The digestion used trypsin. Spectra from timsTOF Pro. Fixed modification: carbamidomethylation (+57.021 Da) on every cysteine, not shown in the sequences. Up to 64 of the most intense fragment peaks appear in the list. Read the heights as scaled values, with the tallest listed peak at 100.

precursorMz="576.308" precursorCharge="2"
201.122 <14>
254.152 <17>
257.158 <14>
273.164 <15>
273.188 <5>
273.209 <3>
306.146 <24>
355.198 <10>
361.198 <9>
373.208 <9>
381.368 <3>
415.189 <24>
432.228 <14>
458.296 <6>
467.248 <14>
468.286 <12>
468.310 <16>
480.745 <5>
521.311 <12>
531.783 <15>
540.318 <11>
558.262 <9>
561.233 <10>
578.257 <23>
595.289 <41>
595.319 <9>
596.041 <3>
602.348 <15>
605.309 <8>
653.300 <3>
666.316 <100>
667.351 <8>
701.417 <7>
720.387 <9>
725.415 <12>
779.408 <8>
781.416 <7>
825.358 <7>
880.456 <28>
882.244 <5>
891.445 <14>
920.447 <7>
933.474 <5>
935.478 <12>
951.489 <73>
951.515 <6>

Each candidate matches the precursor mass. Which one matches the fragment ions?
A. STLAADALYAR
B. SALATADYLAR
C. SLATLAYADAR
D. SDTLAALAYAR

Option C. b and y ions matched in the spectrum: 2 for A, 1 for B, 9 for C and 0 for D.

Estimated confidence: almost certain, 99%
Peak labels: [(666.316, "y6"), (951.489, "y9"), (595.289, "y5"), (880.456, "y8"), (306.146, "internal AYA"), (415.189, "y4-NH3"), (578.257, "y5-NH3"), (254.152, "b3-H2O"), (201.122, "b2"), (432.228, "y4"), (467.248, "y9-H2O++"), (468.286, "b5-H2O"), (355.198, "b4-H2O"), (373.208, "b4"), (720.387, "b7"), (779.408, "y7"), (933.474, "y9-H2O")]